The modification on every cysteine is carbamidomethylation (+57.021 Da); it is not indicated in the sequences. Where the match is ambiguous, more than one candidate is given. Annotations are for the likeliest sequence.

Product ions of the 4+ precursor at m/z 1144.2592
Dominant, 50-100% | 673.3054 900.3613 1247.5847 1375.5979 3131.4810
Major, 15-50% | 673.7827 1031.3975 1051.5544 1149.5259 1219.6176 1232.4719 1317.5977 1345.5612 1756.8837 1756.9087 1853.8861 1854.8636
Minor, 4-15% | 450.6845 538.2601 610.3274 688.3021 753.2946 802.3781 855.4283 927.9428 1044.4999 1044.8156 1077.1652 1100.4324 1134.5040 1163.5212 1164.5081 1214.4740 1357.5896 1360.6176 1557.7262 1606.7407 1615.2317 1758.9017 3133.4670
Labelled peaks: 1149.53: y10 | 1317.60: y12 +PA | 1854.86: y17 | 927.94: y17++ | 1044.82: y28+++ | 1615.23: y29++ +P | 1077.17: y29+++ | 753.29: b6 | 900.36: b7 +F | 450.68: b7++ | 1031.40: b8 +M | 1232.47: b10 +SN | 1345.56: b11 +L | 855.43: y8-H3PO4 | 1051.55: y10-H3PO4 | 610.33: y12-H3PO4++ | 1756.91: y17-H3PO4 | 1557.73: y28-H2O++ | 3131.48: y29-H3PO4 | 1606.74: y29-NH3++ | 802.38: b7-H3PO4 | 1100.43: b9-H2O | 1134.50: b10-H3PO4 | 1214.47: b10-H2O | 1247.58: b11-H3PO4 | 538.26: internal PPQQS
Best hit: RLS(ph)DSNFMSNLPN(deam)GYMSDLQRPDPPQQSPAPVLSPGS(ph)QER
Match probability: 85%
Also possible: RLS(ph)DSNFMSNLPNGYMSDLQ(deam)RPDPPQQSPAPVLSPGS(ph)QER 5%
Mods: phosphorylation on S3, deamidation on N13 and phosphorylation on S37 | Explained intensity: 66% | Backbone bonds with an ion: 9 of 39 | Precursor neutral mass: 4573.008 Da | Order taken from the database: R1-N6, S9-N10, N13-D23, P24-S28, P29-A30, P31-R40

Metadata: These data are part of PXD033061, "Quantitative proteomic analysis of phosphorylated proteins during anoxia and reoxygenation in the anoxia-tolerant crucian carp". Sample: Carassius carassius. The digestion used trypsin. Instrument used: Q Exactive.